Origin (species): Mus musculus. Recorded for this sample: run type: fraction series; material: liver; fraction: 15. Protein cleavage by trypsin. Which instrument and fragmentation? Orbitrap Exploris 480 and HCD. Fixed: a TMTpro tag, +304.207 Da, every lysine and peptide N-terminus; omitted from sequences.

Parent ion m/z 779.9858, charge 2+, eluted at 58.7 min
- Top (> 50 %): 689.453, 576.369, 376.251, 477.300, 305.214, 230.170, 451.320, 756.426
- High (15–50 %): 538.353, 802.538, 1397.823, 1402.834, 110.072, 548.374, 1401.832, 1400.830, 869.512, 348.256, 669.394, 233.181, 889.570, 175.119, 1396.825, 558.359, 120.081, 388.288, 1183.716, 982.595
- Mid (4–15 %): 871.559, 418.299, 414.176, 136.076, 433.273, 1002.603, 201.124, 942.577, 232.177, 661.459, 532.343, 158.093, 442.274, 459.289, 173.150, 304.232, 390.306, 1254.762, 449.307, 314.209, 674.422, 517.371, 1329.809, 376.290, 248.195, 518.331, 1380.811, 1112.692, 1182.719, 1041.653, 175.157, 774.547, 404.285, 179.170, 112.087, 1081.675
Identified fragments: b1 376.25, tag ion 305.21, a1 348.26, y1 175.12, y12 1183.72, y9 942.58, y1-NH3 158.09, b5 674.42, b3 518.33, y11 1112.69, y10 1041.65, imm. R-NH3 112.09
Ranked matches: {"AAAVGIAQVVISR": "90%"}
PTMs: only the fixed ones
Formula: C63[13C]7H124N18[15N]2O19
Backbone bonds with an ion: 6 of 12
Protein match: Sideroflexin-2 (Sfxn2, Q925N2)
Location: 220-232
Taxon: Mus musculus